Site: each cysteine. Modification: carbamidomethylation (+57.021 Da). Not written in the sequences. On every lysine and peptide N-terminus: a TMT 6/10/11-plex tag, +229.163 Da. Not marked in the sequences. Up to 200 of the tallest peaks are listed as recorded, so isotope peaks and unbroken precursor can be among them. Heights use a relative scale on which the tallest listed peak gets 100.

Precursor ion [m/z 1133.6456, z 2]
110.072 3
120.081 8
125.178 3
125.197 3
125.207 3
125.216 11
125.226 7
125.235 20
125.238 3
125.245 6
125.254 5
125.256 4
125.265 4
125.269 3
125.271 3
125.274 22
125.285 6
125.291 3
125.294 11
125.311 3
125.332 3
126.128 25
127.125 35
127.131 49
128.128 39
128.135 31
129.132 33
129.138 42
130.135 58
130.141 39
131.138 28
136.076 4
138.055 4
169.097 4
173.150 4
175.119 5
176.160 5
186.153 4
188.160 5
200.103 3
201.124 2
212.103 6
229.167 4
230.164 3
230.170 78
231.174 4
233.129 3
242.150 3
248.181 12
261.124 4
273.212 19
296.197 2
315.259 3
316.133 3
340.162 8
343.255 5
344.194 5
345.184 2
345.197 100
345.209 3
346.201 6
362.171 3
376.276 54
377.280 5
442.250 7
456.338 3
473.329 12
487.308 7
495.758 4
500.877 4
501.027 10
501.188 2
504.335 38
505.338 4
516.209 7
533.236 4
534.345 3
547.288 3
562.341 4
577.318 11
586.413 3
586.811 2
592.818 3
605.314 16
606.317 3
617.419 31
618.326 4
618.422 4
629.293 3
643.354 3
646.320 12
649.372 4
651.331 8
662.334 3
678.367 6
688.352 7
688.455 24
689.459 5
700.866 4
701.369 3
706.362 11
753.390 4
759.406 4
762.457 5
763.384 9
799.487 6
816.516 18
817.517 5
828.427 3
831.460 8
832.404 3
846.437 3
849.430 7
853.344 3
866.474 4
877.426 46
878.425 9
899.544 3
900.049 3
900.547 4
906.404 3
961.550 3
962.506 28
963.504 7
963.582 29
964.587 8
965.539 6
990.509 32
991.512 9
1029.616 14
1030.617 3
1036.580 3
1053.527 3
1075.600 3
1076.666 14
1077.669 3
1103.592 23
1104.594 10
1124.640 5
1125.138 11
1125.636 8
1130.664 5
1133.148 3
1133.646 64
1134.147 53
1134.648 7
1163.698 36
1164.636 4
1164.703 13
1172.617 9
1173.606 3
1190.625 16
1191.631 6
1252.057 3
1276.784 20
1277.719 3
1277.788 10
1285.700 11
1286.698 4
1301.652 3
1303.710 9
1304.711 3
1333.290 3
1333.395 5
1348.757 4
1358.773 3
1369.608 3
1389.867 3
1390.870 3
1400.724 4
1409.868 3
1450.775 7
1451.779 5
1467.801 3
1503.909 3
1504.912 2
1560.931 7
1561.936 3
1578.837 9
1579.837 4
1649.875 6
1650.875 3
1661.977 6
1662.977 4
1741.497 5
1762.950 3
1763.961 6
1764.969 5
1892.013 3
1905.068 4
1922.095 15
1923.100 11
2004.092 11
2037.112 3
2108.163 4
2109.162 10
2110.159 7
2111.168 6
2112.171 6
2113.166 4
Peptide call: DPYTGNIISLFQALQK, very strong
Theoretical neutral mass: 2265.2775 Da
Mass error: -0.4 ppm
Taxon: Gadus morhua
Order not fixed by the main ion series: none
Interpreted peaks:
mz,ion
120.081,immonium F
126.128,reporter
127.125,reporter
127.131,reporter
128.128,reporter
128.135,reporter
129.132,reporter
129.138,reporter
130.135,reporter
130.141,reporter
131.138,reporter
136.076,immonium Y
200.103,int(QA)
201.124,int(IS)
230.170,intact tag
231.174,intact tag 13C
233.129,int(PY-CO)
242.150,int(LQ)
261.124,int(PY)
345.197,b1
346.201,b1 13C
362.171,int(PYT)
376.276,y1
377.280,y1 13C
442.250,b2
487.308,y2-NH3
504.335,y2
505.338,y2 13C
533.236,int(PYTGN)
577.318,a3
605.314,b3
606.317,b3 13C
617.419,y3
618.422,y3 13C
646.320,int(PYTGNI)
678.367,a4
688.352,b4-H2O
688.455,y4
689.459,y4 13C
706.362,b4
763.384,b5
799.487,y5-NH3
816.516,y5
817.517,y5 13C
849.430,a6
877.426,b6
878.425,b6 13C
961.550,y15++
963.582,y6
964.587,y6 13C
990.509,b7
991.512,b7 13C
1075.600,a8
1076.666,y7
1077.669,y7 13C
1103.592,b8
1104.594,b8 13C
1124.640,prec-H2O++
1125.138,prec-NH3++
1125.636,prec-NH3++ 13C
1133.646,prec++
1134.147,prec++ 13C
1134.648,prec++ 13C2
1163.698,y8
1164.703,y8 13C
1172.617,b9-H2O
1190.625,b9
1191.631,b9 13C
1276.784,y9
1277.788,y9 13C
1285.700,b10-H2O
1286.698,b10-H2O 13C
1303.710,b10
1304.711,b10 13C
1389.867,y10
1390.870,y10 13C
1450.775,b11
1451.779,b11 13C
1503.909,y11
1504.912,y11 13C
1560.931,y12
1561.936,y12 13C
1578.837,b12
1579.837,b12 13C
1649.875,b13
1650.875,b13 13C
1661.977,y13
1662.977,y13 13C
1762.950,b14
1763.961,b14 13C
1764.969,b14 13C2
1905.068,y15-NH3
1922.095,y15
1923.100,y15 13C

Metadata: The sample was taken from Gadus morhua. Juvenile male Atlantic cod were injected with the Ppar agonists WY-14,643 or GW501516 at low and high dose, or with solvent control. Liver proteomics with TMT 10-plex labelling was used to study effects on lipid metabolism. Conditions of this sample: material: liver. Protease used: trypsin. These are HCD spectra acquired on Q Exactive.